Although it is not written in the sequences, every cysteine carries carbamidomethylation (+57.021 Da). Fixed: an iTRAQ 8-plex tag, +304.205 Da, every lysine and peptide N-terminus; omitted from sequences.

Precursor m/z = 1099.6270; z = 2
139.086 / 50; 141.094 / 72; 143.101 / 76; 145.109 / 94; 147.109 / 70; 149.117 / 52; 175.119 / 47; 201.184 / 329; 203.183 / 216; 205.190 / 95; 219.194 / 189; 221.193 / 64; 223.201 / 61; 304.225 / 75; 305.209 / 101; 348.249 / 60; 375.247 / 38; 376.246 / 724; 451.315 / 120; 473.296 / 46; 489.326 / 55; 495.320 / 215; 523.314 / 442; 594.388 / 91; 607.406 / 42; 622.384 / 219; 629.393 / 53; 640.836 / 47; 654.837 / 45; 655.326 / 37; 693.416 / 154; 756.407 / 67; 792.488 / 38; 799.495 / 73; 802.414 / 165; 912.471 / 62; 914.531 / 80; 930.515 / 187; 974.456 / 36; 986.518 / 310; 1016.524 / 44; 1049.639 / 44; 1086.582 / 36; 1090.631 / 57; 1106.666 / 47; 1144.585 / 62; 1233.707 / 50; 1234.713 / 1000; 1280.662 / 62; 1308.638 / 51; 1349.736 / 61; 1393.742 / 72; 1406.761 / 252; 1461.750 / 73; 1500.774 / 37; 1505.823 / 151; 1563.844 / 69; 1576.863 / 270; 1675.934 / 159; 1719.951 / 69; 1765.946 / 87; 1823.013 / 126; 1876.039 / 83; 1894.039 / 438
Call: not identified

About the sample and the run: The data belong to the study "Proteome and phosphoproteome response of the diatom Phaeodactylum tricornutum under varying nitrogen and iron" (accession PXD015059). The sample originates from Phaeodactylum tricornutum. Sample conditions: material: cells. The enzyme used for digestion was trypsin. Instrument of acquisition: LTQ Orbitrap Velos.